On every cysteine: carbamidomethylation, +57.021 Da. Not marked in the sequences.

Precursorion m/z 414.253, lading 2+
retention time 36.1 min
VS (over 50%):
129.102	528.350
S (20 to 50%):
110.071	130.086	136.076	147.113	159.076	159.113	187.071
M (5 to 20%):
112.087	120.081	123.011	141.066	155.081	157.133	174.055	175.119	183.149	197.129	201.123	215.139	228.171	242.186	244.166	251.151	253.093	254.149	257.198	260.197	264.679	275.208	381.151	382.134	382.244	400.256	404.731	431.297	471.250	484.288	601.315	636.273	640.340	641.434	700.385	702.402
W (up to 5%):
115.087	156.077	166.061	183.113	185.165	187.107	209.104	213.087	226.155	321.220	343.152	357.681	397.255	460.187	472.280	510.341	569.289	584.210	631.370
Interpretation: GELPGVKK (confidence 99%)
Modified residues: none; Formula: C37H66N10O11; Monoisotopic mass: 826.4913 Da; Intensity explained: 50%; Backbone bonds with an ion: 5 of 7; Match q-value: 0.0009
Ion assignments: y1-18 = 129.102 | y1-17 = 130.086 | y1 = 147.113 | a2 = 159.076 | b2 = 187.071 | internal PGV = 254.149 | y2-18 = 257.198 | y5(2+) = 264.679 | y2 = 275.208 | y6(2+) = 321.220 | internal PGVK = 382.244 | y4 = 431.297 | y5 = 528.350 | y6 = 641.434

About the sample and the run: Cleavage enzyme: trypsin. The measurements used Orbitrap Exploris 480 as the mass spectrometer and HCD for fragmentation.